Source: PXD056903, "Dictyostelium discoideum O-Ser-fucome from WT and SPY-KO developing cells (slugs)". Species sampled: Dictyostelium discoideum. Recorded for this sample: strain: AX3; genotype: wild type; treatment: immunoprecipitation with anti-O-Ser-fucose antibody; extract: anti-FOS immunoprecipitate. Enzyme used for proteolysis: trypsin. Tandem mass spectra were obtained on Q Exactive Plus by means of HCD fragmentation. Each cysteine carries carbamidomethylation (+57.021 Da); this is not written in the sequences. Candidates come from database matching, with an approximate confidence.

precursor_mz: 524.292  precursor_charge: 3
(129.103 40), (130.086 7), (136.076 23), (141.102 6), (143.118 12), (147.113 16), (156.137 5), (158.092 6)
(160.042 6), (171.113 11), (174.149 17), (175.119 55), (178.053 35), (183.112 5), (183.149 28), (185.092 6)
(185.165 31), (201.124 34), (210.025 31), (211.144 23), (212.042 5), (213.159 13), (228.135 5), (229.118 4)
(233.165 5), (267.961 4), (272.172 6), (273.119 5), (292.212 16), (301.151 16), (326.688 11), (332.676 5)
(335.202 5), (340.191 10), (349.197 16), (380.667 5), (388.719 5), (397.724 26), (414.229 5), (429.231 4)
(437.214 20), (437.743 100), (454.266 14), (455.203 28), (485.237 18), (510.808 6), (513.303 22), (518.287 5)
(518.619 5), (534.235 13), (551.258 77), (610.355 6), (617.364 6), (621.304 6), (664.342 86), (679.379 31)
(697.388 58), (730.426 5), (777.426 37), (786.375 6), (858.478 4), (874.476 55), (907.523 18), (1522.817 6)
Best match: VIKGDPSPLLNFDR, high, 99%
Modifications: none
Elemental formula: C71H115N19O21
Backbone bonds with an ion: 9 of 13
Protein's organism: Dictyostelium discoideum
Neutral mass: 1569.854 Da
Order not fixed by the main ion series: V1-I2, K3-D5, F12-D13
Peak labels:
| m/z | ion |
|---|---|
| 437.743 | y7 2+ |
| 664.342 | y5 |
| 551.258 | y4 |
| 697.388 | b7 |
| 874.476 | y7 |
| 175.119 | y1 |
| 777.426 | y6 |
| 185.165 | a2 |
| 679.379 | b7-H2O |
| 183.149 | int PL-CO |
| 397.724 | b8 2+ |
| 211.144 | int PL |
| 513.303 | b5 |
| 437.214 | y3 |
| 907.523 | b9 |
| 301.151 | int KGD |
| 349.197 | b7 2+ |
| 454.266 | b9 2+ |
| 213.159 | b2 |
| 534.235 | y4-NH3 |
| 340.191 | b7-H2O 2+ |
| 510.808 | b10 2+ |
| 185.092 | int PS |
| 610.355 | b6 |
| 158.092 | y1-NH3 |
| 518.619 | parent-NH3 3+ |
| 332.676 | y5 2+ |
| 518.287 | parent-H2O 3+ |
| 273.119 | y2-NH3 |
| 228.135 | int LN |
| 388.719 | b8-H2O 2+ |
| 429.231 | y7-NH3 2+ |